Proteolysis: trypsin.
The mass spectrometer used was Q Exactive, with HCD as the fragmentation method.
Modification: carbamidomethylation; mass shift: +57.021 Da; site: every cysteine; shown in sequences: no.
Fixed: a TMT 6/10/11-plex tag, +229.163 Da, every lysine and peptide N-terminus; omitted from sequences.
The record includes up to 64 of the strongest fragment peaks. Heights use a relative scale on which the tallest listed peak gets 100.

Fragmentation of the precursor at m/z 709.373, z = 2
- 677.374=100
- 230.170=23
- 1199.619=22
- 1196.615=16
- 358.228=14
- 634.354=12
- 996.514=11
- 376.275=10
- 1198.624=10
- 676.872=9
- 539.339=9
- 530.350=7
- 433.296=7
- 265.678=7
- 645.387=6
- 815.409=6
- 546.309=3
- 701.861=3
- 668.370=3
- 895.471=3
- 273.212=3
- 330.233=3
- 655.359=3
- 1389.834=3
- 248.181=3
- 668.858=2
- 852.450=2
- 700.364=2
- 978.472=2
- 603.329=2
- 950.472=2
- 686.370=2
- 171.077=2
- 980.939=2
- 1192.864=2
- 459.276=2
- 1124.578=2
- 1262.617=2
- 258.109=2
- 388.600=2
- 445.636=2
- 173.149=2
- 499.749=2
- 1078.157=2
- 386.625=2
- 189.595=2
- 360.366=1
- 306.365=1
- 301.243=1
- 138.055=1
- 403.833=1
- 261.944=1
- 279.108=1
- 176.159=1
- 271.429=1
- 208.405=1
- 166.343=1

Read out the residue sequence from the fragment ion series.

The precursor appears at m/z 709.373 with charge 2+; its neutral mass is 1416.731 Da.

We read the y series from the C-terminus, starting from water plus a proton (19.018):
y1 376.275: +357.257 = K(+229.16)
y2 539.339: +163.064 = Y
y4 815.409: +276.070 = a gap that could be E + M(+15.99)
Mass difference, last y ion to MH+: 602.33 = an unassigned stretch

b ladder, read from the N-terminal end, beginning with a proton (1.007):
b1 358.228: +357.221 = Q with the terminal +229.16
b2 459.276: +101.048 = T
b3 546.309: +87.033 = S
b4 603.329: +57.020 = G

So far the sequence reads QTSG[gap 276.070]YK, with masses in place of the unread parts.

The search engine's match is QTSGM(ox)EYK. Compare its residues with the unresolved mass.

276.070 = M(ox)E (calculated 276.078)
Whole peptide: calculated 1416.732 Da, measured 1416.731.

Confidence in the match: confident
Fragment matches: {"y1": 376.28, "y2": 539.34, "y4": 815.41, "b1": 358.23, "b2": 459.28, "b3": 546.31, "b4": 603.33, "y6-CH4SO": 895.47, "y7-CH4SO": 996.51, "b5-CH4SO": 686.37, "b7-CH4SO": 978.47, "a1": 330.23, "parent-CH4SO^2+": 677.37, "parent-H2O^2+": 700.36, "whole tag": 230.17}